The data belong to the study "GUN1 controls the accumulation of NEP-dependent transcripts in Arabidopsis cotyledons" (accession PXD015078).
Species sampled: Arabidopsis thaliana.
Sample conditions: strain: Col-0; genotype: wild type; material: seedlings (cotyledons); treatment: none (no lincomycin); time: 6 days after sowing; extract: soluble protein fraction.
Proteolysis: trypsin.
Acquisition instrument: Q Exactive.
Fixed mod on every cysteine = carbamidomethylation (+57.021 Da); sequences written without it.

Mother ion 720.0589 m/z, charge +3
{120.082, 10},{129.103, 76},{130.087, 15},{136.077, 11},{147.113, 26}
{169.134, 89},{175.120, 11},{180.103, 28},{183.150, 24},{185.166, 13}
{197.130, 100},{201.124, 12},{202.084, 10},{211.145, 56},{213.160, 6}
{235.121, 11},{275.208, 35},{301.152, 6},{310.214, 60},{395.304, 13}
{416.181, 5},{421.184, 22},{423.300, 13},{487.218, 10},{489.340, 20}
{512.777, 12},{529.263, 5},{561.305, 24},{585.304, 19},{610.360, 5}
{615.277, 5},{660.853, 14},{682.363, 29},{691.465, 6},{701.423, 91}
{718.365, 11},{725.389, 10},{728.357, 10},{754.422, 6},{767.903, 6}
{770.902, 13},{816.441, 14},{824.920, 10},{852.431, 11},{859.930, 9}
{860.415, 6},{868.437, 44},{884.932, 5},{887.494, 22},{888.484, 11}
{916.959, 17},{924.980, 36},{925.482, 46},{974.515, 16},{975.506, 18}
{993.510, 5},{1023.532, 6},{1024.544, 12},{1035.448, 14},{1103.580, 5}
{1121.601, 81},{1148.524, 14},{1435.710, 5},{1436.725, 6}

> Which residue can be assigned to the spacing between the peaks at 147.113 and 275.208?
The interval measures 128.095 and matches lysine (K), residue mass 128.095.

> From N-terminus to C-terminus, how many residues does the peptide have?
Number of residues: 20.

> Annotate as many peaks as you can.
y1+ 147.11
y2+ 275.21
y4+ 489.34
y6+ 701.42
y7+ 816.44
y8+ 887.49
y9+ 1024.54
y9++ 512.78
y10+ 1121.60
y10++ 561.31
y12++ 660.85
y13+ 1435.71
y13++ 718.37
y14++ 767.90
y15++ 824.92
y16++ 868.44
y17++ 924.98
y18++ 974.52
y19+++ 682.36
b2+ 211.15
b3+ 310.21
b4+ 423.30
y1-H2O+ 129.10
y1-NH3+ 130.09
y10-H2O+ 1103.58
y16-NH3++ 859.93
a2+ 183.15
a4+ 395.30
internal PV-CO 169.13
internal VI-CO 185.17
internal PV 197.13
internal IS 201.12
internal SN 202.08
internal VI 213.16
internal PH 235.12
internal SNV 301.15
internal SNVD 416.18
internal PHAD 421.18
internal PVISNV 610.36
y17++ iso1 925.48
y13+ iso1 1436.73

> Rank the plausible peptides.
IPVISNVDAQPHADPDTIKK
Conf.: near certain, 99%